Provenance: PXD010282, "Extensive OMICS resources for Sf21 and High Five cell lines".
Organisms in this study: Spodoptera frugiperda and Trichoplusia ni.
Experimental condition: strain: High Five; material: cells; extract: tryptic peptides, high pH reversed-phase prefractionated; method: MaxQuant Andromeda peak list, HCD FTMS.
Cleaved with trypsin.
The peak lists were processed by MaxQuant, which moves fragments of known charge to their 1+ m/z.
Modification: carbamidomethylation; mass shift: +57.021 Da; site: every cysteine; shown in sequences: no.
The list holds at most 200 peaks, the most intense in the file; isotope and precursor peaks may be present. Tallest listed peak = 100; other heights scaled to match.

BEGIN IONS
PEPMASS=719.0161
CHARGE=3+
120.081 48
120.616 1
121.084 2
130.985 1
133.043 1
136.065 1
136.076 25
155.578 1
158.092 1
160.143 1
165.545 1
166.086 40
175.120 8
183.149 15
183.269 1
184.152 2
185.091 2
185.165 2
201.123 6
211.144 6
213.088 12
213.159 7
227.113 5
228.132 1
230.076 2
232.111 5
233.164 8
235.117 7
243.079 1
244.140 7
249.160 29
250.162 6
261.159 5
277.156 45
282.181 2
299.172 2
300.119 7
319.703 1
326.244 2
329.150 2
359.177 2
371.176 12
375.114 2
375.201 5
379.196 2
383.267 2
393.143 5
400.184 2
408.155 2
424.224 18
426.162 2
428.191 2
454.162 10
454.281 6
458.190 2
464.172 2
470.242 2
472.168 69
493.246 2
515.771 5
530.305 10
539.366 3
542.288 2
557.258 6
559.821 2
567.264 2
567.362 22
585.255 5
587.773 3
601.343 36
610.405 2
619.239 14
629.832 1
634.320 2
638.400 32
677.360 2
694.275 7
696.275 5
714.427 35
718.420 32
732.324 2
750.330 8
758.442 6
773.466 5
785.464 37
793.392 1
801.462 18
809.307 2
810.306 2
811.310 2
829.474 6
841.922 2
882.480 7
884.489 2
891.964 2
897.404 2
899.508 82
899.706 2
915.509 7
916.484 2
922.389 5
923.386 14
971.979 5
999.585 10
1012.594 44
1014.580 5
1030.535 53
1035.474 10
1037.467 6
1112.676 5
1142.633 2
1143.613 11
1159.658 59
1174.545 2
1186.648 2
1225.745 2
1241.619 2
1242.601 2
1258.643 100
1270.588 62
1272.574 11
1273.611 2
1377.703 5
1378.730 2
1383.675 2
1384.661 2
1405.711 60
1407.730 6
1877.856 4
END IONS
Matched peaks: 120.081 (imm(F)) | 121.084 (imm(F) iso1) | 136.076 (imm(Y)) | 166.086 (y1+) | 227.113 (b2-NH3+) | 244.140 (b2+) | 261.159 (y2-H2O+) | 300.119 (int. PDS) | 319.703 (b6++) | 375.114 (int. DSGD) | 393.143 (int. YND) | 454.281 (b4+) | 458.190 (int. NDLD) | 472.168 (int. PDSGD) | 515.771 (b9++) | 539.366 (a5+) | 567.362 (b5+) | 585.255 (int. PDSGDI) | 610.405 (a6+) | 629.832 (b11++) | 638.400 (b6+) | 732.324 (y7-H2O+) | 750.330 (y7+) | 773.466 (a7+) | 801.462 (b7+) | 897.404 (y8+) | 915.509 (b8+) | 1030.535 (b9+) | 1143.613 (b10+) | 1241.619 (b11-NH3+) | 1258.643 (b11+) | 1405.711 (b12+)
Potential peptides:
1. SRPIIAYNDLDFPDSGDIF [high]
Chemical formula: C98H143N23O32; Calculated mass: 2154.0269 Da; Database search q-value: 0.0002; From protein: Serrate RNA effector molecule homolog (LOC118279610, A0A9R0DWT5); Taxon: Spodoptera frugiperda; Residues whose order the peaks leave open: S1-R2, P3-I4, P13-I18